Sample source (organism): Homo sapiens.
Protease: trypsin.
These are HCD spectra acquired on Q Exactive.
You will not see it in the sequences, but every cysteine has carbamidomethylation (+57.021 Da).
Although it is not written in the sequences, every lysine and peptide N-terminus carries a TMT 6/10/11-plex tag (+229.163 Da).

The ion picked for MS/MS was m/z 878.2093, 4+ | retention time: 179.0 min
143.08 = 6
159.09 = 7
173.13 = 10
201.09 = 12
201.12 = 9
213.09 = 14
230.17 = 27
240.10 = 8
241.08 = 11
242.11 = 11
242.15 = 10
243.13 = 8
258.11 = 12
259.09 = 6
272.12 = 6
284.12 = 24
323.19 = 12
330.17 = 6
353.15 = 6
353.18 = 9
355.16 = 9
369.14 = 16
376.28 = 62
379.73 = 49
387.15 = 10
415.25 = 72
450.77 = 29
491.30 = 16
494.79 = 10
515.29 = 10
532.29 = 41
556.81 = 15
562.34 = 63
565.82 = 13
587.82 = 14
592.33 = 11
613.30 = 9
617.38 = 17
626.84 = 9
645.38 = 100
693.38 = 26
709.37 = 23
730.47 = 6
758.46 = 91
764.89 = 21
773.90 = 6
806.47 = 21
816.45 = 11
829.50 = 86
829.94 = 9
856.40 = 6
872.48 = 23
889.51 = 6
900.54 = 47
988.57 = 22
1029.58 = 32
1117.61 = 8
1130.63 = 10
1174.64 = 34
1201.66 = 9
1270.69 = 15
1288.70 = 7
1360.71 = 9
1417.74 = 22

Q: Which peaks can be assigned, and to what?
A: b4 = 645.38, b5 = 758.46, b6 = 829.50, y3 = 562.34, y1 = 376.28, b7 = 900.54, b3 = 532.29, y9-CH4SO = 1174.64, b8 = 1029.58, tag ion = 230.17, y4 = 693.38, y7-CH4SO = 988.57, y11-CH4SO = 1417.74, y5 = 806.47, a4 = 617.38, y2 = 491.30, internal EEQ-H2O = 369.14, b11-H2O = 1270.69, internal EQ = 258.11, internal AE = 201.09, internal EE-H2O = 241.08, internal EEQ = 387.15, b9 = 1130.63, internal QL = 242.15, internal SL-CO = 173.13, b10 = 1201.66, y10-CH4SO = 1360.71, internal SL = 201.12, internal EQ-H2O = 240.10, internal LE = 243.13, y8-CH4SO = 1117.61, imm W = 159.09, b11 = 1288.70, internal SLE = 330.17, a5 = 730.47, internal AA = 143.08, internal EE = 259.09, y6-CH4SO = 889.51, internal AAE = 272.12

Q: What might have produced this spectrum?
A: STNLLAAETASLEEQLQGWGEVM[Oxidation]LMADK, probability 0.90

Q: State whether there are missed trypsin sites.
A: No missed sites.

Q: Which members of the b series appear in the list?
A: b3, b4, b5, b6, b7, b8, b9, b10 and b11.